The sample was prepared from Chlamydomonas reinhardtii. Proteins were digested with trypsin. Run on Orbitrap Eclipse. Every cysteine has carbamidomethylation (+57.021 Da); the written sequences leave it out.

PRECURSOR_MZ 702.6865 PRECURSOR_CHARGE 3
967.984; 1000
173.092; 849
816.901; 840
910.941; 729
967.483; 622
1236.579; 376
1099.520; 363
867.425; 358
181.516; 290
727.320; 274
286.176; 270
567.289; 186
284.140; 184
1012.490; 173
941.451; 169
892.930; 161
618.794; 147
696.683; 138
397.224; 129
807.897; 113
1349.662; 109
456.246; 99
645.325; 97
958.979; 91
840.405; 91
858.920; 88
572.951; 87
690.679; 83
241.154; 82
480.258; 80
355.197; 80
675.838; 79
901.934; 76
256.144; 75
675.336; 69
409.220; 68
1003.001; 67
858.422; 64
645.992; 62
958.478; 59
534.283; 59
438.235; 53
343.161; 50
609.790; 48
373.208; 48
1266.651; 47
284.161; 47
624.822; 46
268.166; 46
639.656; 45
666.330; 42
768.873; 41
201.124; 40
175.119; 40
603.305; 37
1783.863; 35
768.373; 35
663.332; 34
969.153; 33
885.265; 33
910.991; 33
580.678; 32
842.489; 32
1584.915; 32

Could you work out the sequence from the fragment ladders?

With m/z 702.6865 and charge 3+, the precursor has a neutral mass of 2105.038 Da.

y series (read from the C-terminus; start 19.018, water plus a proton):
y1 175.119: +156.101 = R
y3 409.220: +234.101 = a mass that would fit A + Y, or F + S, or H + P
y4 480.258: +71.038 = A
y5 567.289: +87.031 = S
y6 727.320: +160.031 = C(+57.02)
y7 840.405: +113.085 = L/I
y8 941.451: +101.046 = T
y9 1012.490: +71.039 = A
y10 1099.520: +87.030 = S
y11 1236.579: +137.059 = H
y12 1349.662: +113.083 = L/I
From the last y ion to the intact peptide (MH+): 756.38 = an unassigned stretch

With a proton (1.007) as the starting point, the b ladder from the N-terminus reads:
b2 173.092: +172.085 = a mass that would fit A + T
b3 286.176: +113.084 = L/I
b4 373.208: +87.032 = S
b(n) 1266.651: +893.443 = an unassigned stretch

b 373.208 plus y 1349.662 differs from the neutral mass plus two protons by 384.18 = an unassigned stretch

The steps fix <172.085>LS<384.18>LHSATLCSA<234.101>R, where a mass stands for residues that they leave open. Any L could be I.

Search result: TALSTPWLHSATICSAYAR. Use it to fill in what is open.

TA accounts for the 172.085 gap (calc. 172.085).
TPW accounts for the 384.18 gap (calc. 384.180).
YA accounts for the 234.101 gap (calc. 234.100).
Calculated mass 2105.036 Da; observed 2105.038 Da.

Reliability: 99%
Fragment matches: 173.092 (b2); 175.119 (y1); 201.124 (int. LS); 256.144 (int. PW-CO); 268.166 (b3-H2O); 284.140 (int. PW); 286.176 (b3); 355.197 (b4-H2O); 373.208 (b4); 397.224 (int. PWL); 409.220 (y3); 456.246 (b5-H2O); 480.258 (y4); 534.283 (int. PWLH); 567.289 (y5); 609.790 (y11-H2O 2+); 618.794 (y11 2+); 624.822 (b12-H2O 2+); 645.325 (y17 3+); 666.330 (y12-H2O 2+); 675.336 (y12 2+); 675.838 (y12 2+ 13C); 696.683 (p-H2O 3+); 727.320 (y6); 768.373 (y13 2+); 768.873 (y13 2+ 13C); 807.897 (y14-H2O 2+); 816.901 (y14 2+); 840.405 (y7); 858.422 (y15-H2O 2+); 858.920 (y15-NH3 2+); 867.425 (y15 2+); 901.934 (y16-H2O 2+); 910.941 (y16 2+); 941.451 (y8); 958.478 (y17-H2O 2+); 958.979 (y17-NH3 2+); 967.483 (y17 2+); 967.984 (y17 2+ 13C); 1003.001 (y18 2+); 1012.490 (y9); 1099.520 (y10); 1236.579 (y11); 1266.651 (b12); 1349.662 (y12)